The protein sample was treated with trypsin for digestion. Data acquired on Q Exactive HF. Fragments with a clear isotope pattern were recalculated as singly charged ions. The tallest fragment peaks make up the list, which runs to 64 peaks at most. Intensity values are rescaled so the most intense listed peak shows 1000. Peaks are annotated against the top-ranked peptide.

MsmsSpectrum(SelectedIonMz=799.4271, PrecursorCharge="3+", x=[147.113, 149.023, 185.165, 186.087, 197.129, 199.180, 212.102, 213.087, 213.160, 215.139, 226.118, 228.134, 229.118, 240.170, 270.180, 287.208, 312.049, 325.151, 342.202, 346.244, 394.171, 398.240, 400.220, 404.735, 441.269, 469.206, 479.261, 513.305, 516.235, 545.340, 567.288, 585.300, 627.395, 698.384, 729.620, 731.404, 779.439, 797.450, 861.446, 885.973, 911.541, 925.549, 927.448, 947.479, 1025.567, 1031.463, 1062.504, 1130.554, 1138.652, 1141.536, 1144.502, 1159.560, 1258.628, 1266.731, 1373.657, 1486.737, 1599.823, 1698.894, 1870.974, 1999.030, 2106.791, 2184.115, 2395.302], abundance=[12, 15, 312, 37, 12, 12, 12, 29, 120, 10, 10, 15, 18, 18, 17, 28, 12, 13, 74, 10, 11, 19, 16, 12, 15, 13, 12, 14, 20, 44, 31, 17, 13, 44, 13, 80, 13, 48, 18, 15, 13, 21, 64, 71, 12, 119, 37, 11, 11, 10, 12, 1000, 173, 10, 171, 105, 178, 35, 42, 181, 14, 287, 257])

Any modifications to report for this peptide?
No.

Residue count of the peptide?
Peptide length = 24 residues.

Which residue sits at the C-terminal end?
Lysine, written K.

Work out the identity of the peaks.
y1 (147.11) | y3 (346.24) | y5 (545.34) | y7 (731.40) | y9 (947.48) | y10 (1062.50) | y11 (1159.56) | y12 (1258.63) | y13 (1373.66) | y14 (1486.74) | y15 (1599.82) | y16 (1698.89) | y18 (1870.97) | y20 (1999.03) | y22 (2184.12) | b2 (213.16) | b3 (270.18) | b4 (398.24) | b8 (698.38) | b9 (797.45) | b12 (1138.65) | b9-H2O (779.44) | a2 (185.17) | internal GQ (186.09) | internal VP (197.13) | internal PD (213.09) | internal LD (229.12) | internal LLD (342.20) | internal VLLD (441.27)

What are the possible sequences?
1) LVGQGATAVLLDVPDSEGEAQAKK: 99%

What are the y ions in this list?
y1, y3, y5, y7, y9, y10, y11, y12, y13, y14, y15, y16, y18, y20 and y22.

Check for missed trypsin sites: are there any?
Yes, 1; the enzyme did not cut after K23.